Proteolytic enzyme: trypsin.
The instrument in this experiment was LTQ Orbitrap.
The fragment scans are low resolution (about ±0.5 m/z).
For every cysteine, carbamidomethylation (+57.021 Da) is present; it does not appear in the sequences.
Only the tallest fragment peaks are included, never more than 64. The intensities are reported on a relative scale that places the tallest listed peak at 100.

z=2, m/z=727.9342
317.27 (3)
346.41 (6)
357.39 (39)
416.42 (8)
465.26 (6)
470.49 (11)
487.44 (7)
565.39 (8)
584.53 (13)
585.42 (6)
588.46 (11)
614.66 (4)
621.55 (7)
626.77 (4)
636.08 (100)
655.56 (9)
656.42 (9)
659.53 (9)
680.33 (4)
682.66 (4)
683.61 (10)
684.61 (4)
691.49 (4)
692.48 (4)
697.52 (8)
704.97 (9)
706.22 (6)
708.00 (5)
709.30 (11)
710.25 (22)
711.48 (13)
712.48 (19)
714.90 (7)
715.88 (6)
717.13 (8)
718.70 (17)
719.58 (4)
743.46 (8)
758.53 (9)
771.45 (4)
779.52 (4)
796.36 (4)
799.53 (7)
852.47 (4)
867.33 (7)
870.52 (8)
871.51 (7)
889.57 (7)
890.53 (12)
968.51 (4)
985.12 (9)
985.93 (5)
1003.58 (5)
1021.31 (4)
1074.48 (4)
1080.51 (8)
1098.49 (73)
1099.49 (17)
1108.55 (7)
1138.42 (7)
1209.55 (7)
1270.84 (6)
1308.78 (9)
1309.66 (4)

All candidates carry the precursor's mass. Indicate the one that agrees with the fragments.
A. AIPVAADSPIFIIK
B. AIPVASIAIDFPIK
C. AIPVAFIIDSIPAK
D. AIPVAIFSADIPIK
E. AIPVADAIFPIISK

Answer: D, AIPVAIFSADIPIK.

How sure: 99%
Fragment ions: 357.39 (y3) | 470.49 (y4) | 585.42 (y5) | 656.42 (y6) | 743.46 (y7) | 890.53 (y8) | 1003.58 (y9) | 1270.84 (y12) | 636.08 (y12^2) | 692.48 (y13^2) | 565.39 (b6) | 712.48 (b7) | 799.53 (b8) | 870.52 (b9) | 1098.49 (b11) | 1308.78 (b13) | 683.61 (y13-18^2) | 852.47 (b9-18) | 1099.49 (b11 13C) | 1309.66 (b13 13C)